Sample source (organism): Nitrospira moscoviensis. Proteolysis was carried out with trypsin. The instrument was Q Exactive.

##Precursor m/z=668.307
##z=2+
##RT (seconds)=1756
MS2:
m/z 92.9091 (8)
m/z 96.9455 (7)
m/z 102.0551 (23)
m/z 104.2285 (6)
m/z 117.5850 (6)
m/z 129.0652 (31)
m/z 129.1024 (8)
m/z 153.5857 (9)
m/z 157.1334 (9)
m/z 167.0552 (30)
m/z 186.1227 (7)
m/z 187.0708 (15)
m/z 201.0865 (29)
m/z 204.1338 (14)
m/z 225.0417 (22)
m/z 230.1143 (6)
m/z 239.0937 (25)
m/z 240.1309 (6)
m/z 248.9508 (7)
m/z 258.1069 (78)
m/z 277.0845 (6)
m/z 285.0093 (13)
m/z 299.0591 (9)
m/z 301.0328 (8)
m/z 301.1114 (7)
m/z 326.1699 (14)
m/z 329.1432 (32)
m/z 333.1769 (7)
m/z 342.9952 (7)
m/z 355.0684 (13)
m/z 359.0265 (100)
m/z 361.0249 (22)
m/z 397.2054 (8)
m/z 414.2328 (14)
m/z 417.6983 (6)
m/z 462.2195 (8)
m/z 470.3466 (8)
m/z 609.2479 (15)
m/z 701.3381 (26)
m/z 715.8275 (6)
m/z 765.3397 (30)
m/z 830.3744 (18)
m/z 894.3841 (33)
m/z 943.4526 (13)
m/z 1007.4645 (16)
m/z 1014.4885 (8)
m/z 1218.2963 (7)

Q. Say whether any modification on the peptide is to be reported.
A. Yes, the peptide is modified: oxidation on M9.

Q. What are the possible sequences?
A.
  AGEALEGVM[Oxidation]EEGK (99%)

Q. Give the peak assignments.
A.
ion	m/z
y2	204.1338
y3	333.1769
y4	462.2195
y5	609.2479
y7	765.3397
y8	894.3841
y9	1007.4645
b2	129.0652
b3	258.1069
b4	329.1432
y1-H2O	129.1024
y2-H2O	186.1227
y7-CH4SO	701.3381
a3	230.1143
E immonium	102.0551

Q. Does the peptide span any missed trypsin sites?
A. Missed cleavages: none.

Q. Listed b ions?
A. b2, b3 and b4.

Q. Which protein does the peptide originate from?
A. YtxH domain-containing protein (NITMOv2_3430, A0A0K2GGS7), residues 65 to 77.

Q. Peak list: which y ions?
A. y2, y3, y4, y5, y7, y8 and y9.